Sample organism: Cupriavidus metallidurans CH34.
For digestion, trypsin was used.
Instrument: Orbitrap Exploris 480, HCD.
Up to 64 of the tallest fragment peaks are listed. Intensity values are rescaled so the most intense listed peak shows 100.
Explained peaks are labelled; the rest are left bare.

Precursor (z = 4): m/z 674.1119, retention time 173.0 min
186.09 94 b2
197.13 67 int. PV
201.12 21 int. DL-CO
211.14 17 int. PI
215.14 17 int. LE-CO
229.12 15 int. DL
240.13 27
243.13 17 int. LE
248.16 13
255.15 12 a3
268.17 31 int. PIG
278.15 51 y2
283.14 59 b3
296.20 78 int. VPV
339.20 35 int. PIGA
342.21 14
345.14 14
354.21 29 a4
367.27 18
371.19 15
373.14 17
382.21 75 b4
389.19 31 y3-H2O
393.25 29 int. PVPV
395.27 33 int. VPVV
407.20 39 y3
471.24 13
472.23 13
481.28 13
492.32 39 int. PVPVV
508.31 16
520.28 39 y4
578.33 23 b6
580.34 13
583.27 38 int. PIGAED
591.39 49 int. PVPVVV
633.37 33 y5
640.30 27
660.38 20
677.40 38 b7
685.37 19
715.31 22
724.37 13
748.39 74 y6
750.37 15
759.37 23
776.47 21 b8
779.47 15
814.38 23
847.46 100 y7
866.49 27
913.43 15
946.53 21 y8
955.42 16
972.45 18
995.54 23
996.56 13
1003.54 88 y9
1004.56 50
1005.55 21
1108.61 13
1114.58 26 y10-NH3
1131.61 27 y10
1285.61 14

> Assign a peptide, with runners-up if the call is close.
ANPVPVVVPIGAEDGFQGVVDLLEMK - 0.99
Apparently also in the isolation window: WGEVGADVVIESTGIFLTK [z=3] - y2 248.16, y4 508.31, b8 814.38, y8 866.49, b9 913.43, y9 995.54